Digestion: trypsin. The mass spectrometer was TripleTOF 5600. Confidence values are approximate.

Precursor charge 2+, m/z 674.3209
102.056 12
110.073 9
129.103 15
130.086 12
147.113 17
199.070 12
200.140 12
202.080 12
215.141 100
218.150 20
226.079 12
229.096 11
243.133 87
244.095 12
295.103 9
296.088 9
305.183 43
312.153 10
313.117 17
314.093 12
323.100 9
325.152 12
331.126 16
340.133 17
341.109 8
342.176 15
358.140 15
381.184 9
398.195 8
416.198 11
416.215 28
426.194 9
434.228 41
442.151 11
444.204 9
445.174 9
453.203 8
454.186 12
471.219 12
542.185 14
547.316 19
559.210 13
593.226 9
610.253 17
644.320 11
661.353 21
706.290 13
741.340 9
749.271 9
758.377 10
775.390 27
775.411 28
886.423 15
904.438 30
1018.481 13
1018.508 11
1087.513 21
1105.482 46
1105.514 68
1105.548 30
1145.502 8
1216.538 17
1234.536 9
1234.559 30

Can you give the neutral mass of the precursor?
1346.627 Da, the result of (m/z minus 1.00728) times 2.

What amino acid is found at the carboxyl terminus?
It is lysine (K).

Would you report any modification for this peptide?
None.

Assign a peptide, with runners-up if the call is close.
VETNENNLESAK
Confidence: 0.99
Alternative assignments: none close

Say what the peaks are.
102.056: Imm-E
129.103: y1-18
130.086: y1-17
147.113: y1
200.140: y2-18
218.150: y2
305.183: y3
312.153: b3-18
342.176: int NNL
416.215: y4-18
426.194: b4-18
434.228: y4
444.204: b4
471.219: int ENNL
547.316: y5
644.320: y6-17
661.353: y6
758.377: y7-17
775.390: y7
886.423: y8-18
904.438: y8
1018.481: y9

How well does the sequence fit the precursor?
Against the calculated m/z of 674.3230, the error is -3.1 ppm.

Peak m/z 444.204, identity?
m/z 444.204 is labelled b4, which refers to the first 4 residues (VETN), charge 1+.

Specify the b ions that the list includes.
b4.

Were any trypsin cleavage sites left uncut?
The peptide contains none.